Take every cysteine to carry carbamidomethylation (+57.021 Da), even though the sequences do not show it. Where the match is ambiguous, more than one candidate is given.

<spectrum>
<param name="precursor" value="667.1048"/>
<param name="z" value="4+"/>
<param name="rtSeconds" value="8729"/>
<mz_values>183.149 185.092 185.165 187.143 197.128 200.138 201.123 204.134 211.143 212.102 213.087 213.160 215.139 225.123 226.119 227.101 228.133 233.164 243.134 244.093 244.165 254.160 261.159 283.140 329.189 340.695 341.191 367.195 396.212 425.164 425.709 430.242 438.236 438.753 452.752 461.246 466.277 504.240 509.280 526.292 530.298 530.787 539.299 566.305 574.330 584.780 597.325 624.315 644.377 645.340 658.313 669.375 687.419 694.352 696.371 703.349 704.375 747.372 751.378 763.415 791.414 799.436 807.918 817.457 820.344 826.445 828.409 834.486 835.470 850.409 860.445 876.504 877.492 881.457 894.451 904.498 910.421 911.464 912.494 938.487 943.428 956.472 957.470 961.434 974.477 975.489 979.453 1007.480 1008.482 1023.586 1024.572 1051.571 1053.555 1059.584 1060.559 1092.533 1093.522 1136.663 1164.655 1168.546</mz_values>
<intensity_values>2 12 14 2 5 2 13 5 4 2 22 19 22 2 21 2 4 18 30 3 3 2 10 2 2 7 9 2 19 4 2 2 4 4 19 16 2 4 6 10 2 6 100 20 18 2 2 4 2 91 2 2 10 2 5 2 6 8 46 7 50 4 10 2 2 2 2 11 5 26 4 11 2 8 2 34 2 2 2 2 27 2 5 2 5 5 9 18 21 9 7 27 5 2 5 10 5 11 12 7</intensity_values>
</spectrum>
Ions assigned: internal-LP-CO = 183.149, b(2) = 185.092, internal-LP = 211.143, internal-GGP = 212.102, internal-PD = 213.087, internal-PQ = 226.119, internal-LF-CO = 233.164, internal-PR = 254.160, internal-LF = 261.159, internal-GPQ = 283.140, b(3) = 341.191, b(8) 2+ = 396.212, internal-PDPD = 425.164, b(9) 2+ = 452.752, b(5) = 509.280, b(10) 2+ = 526.292, y(11)-NH3 2+ = 530.787, y(11) 2+ = 539.299, b(6) = 566.305, y(13) 2+ = 645.340, y(8) = 696.371, y(15) 2+ = 751.378, a(8) = 763.415, b(8) = 791.414, y(16) 2+ = 807.918, a(9) = 876.504, y(17) 2+ = 881.457, b(9) = 904.498, b(10) = 1051.571, y(11)-NH3 = 1060.559, a(11) = 1136.663, b(11) = 1164.655
Best hit: SPRPAGPQLFLPDPDPQRGGPGPGVR (confidence 0.90)
Chemical formula: C118H185N37O34
Precursor mass error: +0.6 ppm
Bond coverage: 11 of 25
Organism: Homo sapiens
Neutral mass: 2664.390 Da

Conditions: Sample origin: Homo sapiens. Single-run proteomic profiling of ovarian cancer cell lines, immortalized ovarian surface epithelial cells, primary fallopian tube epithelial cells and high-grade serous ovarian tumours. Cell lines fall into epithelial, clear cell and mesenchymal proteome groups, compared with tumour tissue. Conditions of this sample: material: cell line; strain: OVKATE. Enzymatic digestion was performed using trypsin. The technique used to fragment the peptides was HCD.